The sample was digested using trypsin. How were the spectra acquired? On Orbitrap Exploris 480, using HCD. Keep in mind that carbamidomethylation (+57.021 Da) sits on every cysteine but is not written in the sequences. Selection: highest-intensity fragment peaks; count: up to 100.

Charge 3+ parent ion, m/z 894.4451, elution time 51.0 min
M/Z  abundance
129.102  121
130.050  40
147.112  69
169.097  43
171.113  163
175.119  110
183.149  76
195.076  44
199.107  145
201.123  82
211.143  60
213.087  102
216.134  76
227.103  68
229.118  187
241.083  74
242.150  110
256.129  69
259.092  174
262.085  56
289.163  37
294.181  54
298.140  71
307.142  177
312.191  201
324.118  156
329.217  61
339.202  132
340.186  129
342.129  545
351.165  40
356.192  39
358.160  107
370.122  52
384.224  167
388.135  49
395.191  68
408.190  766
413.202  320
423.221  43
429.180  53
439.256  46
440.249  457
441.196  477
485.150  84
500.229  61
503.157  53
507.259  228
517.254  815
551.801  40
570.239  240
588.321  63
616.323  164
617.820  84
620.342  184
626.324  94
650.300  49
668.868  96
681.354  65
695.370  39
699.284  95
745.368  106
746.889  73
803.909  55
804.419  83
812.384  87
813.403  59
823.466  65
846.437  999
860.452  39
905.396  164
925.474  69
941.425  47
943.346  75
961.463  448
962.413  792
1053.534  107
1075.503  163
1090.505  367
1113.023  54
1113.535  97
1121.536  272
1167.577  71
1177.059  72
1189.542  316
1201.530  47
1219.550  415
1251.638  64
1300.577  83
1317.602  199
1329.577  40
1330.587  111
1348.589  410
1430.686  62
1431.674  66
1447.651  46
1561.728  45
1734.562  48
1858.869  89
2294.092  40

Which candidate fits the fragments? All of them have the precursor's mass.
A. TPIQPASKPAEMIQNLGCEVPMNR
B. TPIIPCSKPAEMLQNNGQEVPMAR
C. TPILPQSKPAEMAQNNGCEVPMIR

The answer is A.

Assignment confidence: 0.99
Explained peaks: 517.254 y4, 962.413 y8, 440.249 b4, 1189.542 y10, 1121.536 y20++, 312.191 b3, 1317.602 y11, 384.224 internal PASK, 905.396 y7, 616.323 y5, 171.113 a2, 1075.503 y9, 199.107 b2, 339.202 internal PIQ, 175.119 y1, 745.368 y6, 1113.535 y20-NH3++ iso1, 626.324 b12++, 1858.869 y16, 1300.577 y11-NH3, 746.889 b14++, 1177.059 y21-NH3++, 298.140 internal PAE, 256.129 internal PAS, 823.466 b8, 1251.638 b12, 1430.686 y12, 500.229 y4-NH3, 803.909 b15++, 1113.023 y20-NH3++, 294.181 b3-H2O, 429.180 internal PAEM, 650.300 y11-H2O++, 1561.728 y13, 423.221 b4-NH3, 551.801 b11-H2O++, 860.452 b16++, 356.192 internal IQN, 695.370 b7, 289.163 y2